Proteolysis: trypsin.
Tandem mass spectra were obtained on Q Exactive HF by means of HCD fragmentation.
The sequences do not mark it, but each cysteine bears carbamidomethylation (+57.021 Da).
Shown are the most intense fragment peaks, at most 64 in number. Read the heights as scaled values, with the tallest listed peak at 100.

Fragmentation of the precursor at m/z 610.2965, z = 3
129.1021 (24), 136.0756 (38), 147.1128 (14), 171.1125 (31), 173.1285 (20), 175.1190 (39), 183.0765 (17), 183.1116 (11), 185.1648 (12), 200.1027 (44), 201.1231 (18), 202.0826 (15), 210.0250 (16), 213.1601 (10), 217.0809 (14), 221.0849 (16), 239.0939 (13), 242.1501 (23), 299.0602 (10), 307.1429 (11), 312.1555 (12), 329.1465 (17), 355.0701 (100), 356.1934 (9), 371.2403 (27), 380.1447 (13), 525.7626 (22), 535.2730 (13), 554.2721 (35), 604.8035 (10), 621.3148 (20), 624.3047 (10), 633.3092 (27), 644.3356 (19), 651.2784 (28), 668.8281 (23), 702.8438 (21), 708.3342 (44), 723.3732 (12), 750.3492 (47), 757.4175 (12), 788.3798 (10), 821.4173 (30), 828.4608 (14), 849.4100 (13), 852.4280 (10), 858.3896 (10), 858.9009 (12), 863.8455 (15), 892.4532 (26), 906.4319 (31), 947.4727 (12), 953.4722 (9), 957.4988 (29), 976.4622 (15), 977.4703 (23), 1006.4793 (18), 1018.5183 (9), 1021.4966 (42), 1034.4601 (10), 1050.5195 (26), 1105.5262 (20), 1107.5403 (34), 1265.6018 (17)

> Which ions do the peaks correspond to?
y13++ 750.3492; y1 175.1190; immonium Y 136.0756; y9++ 554.2721; y9 1107.5403; y11++ 633.3092; y8 1050.5195; y12++ 668.8281; b10 977.4703; y8++ 525.7626; a2 173.1285; b2 201.1231; y11 1265.6018; internal SEY 380.1447; b3-H2O 312.1555; y5 723.3732; b2-H2O 183.1116; y15++ 858.3896; y10++ 604.8035; y6 852.4280; y11-H2O++ 624.3047; y7 953.4722

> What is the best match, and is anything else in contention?
ISEYAGTGPTEEQYKR
How sure: 0.99
Close rivals: none found